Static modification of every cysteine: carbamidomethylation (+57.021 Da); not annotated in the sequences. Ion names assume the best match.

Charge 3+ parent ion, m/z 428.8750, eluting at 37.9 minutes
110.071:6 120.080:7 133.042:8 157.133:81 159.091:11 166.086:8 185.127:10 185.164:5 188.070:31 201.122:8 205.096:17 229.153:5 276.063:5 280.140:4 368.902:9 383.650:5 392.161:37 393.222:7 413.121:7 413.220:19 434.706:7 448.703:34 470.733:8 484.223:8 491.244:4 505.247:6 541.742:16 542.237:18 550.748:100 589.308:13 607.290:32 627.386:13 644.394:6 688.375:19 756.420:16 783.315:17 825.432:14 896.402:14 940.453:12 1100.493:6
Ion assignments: 110.071 is H immonium | 133.042 is C(cam) immonium | 157.133 is a2 | 159.091 is W immonium | 185.127 is b2 | 205.096 is y1 | 276.063 is int CD | 413.121 is int CDH | 413.220 is y6 2+ | 470.733 is y7 2+ | 484.223 is b8 2+ | 541.742 is y8-H2O 2+ | 542.237 is y8-NH3 2+ | 550.748 is y8 2+ | 589.308 is y4 | 607.290 is y9 2+ | 688.375 is y5 | 825.432 is y6 | 940.453 is y7 | 1100.493 is y8
Proposed peptide: AICDHVRDIW - secure
Modified residues: only the fixed ones | Molecular formula: C56H85N17O16S | Matched intensity: 62% | Protein match: Malate dehydrogenase, cytoplasmic (MDH1, P40925) | Organism: Homo sapiens | Order not fixed by the main ion series: R7-D8

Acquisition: Species sampled: Homo sapiens. Fragmented by HCD.